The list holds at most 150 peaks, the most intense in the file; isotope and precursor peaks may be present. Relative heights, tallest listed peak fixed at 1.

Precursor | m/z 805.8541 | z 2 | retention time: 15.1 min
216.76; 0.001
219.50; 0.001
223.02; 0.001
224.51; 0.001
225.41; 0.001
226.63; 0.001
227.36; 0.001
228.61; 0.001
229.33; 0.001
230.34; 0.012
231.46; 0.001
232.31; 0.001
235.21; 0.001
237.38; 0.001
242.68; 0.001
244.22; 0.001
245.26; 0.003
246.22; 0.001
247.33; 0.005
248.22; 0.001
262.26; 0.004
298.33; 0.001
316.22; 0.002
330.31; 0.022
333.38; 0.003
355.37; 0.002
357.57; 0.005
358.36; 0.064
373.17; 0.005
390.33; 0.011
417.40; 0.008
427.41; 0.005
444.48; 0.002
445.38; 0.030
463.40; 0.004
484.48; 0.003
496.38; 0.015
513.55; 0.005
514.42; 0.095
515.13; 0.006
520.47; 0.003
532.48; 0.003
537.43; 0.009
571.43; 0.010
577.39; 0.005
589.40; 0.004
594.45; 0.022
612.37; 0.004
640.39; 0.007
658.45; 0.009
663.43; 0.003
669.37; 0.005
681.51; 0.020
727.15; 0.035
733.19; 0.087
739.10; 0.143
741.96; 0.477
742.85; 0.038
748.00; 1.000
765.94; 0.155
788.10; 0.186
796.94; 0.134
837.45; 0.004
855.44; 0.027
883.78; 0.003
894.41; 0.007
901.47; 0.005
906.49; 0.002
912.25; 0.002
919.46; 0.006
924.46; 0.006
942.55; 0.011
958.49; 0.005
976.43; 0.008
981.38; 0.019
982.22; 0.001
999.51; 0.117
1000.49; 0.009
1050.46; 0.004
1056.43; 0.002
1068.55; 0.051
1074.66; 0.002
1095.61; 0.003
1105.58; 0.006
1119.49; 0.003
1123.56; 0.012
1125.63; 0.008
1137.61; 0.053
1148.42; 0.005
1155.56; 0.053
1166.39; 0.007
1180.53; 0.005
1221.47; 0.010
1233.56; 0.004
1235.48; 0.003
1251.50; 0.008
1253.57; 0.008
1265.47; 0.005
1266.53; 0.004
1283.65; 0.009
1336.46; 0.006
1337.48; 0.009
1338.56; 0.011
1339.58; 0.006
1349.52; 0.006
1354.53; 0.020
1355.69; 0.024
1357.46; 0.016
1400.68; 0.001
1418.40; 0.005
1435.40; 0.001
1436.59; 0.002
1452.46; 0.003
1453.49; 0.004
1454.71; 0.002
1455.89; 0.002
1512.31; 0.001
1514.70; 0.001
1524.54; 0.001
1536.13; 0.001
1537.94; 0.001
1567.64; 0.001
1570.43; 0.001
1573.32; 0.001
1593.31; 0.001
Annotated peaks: 330.31 a1, 358.36 b1, 445.38 b2, 514.42 b3-H3PO4, 571.43 b4-H3PO4, 658.45 b5-H3PO4, 796.94 precursor-H2O++, 855.44 y9, 999.51 y11, 1068.55 y12-H3PO4, 1155.56 y13-H3PO4
Rank 1: (tmt)-QSS(ph)GSSSSGFGASR
How sure: strong, 90%
Calculated monoisotopic mass: 1609.6936 Da
Mass error: +0.0 ppm
Cleavages seen: 4 of 13
Observed mass: 1609.694 Da
Residues the ladder does not order: G4-S5, S6-R14

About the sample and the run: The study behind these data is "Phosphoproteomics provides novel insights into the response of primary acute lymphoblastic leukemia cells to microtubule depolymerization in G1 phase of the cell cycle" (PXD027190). Biological source: Homo sapiens. The sample: strain: ALL-5 primary acute lymphoblastic leukemia cells; material: cells (G1 phase, elutriated); health: acute lymphoblastic leukemia; medium: Iscove's Modified Dulbecco's Medium with supplements; extract: phosphopeptide enriched (TiO2 and Fe-NTA). Digestion was done with trypsin. The instrument used was Orbitrap Fusion Lumos. Fragment tolerance: 0.5 m/z.